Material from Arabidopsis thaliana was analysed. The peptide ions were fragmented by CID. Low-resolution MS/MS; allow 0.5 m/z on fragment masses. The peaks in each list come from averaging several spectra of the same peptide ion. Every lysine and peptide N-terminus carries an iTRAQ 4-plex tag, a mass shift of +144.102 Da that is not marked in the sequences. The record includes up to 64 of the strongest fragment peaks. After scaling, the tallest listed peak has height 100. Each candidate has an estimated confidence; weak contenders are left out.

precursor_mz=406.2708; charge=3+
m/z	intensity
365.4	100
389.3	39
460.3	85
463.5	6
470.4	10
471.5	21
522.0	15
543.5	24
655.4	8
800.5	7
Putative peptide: KLNIAITR
Assignment confidence: 0.99
Other candidates: none found
Mods: only the fixed ones; Chemical formula: C49[13C]6H101N15[15N]2O13; Intensity explained: 53%; Protein: Small ribosomal subunit protein uS3c (rps3, P56798); Protein positions: 109-116
Labelled peaks:
460.3  y4
389.3  y3 or a1
471.5  b6^2
522.0  b7^2
800.5  y7